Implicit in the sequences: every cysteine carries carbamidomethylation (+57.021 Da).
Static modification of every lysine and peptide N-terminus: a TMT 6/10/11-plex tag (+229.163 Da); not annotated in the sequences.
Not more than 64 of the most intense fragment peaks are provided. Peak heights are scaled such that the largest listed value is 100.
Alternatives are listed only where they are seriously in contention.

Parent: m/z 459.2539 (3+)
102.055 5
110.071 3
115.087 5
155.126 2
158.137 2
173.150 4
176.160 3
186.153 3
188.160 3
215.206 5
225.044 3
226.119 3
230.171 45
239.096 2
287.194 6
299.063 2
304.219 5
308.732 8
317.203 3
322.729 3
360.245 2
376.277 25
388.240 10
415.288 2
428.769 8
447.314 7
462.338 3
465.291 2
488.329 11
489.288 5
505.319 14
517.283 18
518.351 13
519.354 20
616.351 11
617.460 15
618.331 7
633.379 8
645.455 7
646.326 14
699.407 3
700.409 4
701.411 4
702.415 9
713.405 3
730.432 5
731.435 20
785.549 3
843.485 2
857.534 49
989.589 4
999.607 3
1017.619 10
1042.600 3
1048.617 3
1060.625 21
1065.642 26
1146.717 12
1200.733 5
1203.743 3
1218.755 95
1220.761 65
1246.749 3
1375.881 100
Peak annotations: [(376.277, "y1 +K"), (505.319, "y2 +E"), (633.379, "y3 +Q"), (730.432, "y4 +P"), (317.203, "b1 +S"), (388.240, "b2 +A"), (517.283, "b3 +E"), (646.326, "b4 +E"), (616.351, "y3-NH3"), (713.405, "y4-NH3"), (360.245, "a2"), (489.288, "a3"), (618.331, "a4"), (102.055, "immonium E"), (230.171, "tag ion")]
Proposed sequence: SAEEPQEK
Assignment confidence: 0.99
Other possibilities: none in contention
Elemental formula: C53[13C]8H100N12[15N]2O21
Share of listed intensity explained: 23%
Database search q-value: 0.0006
Taxon: Homo sapiens
Neutral mass: 1374.740 Da
Order taken from the database: none

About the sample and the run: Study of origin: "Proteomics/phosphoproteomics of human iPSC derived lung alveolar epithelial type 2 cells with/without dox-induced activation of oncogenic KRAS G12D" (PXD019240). This one is from Homo sapiens. Recorded for this sample: strain: iPSC line with NKX2-1 GFP and SFTPC tdTomato reporters; material: iPSC-derived alveolar epithelial type 2 cells; genotype: doxycycline-inducible KRAS G12D in AAVS1; extract: whole proteome; tmt mix: doxycycline vs vehicle. Digestion was done with trypsin. Acquisition was done on Q Exactive HF-X. Fragment peaks have been charge-reduced to 1+ wherever their charge could be determined.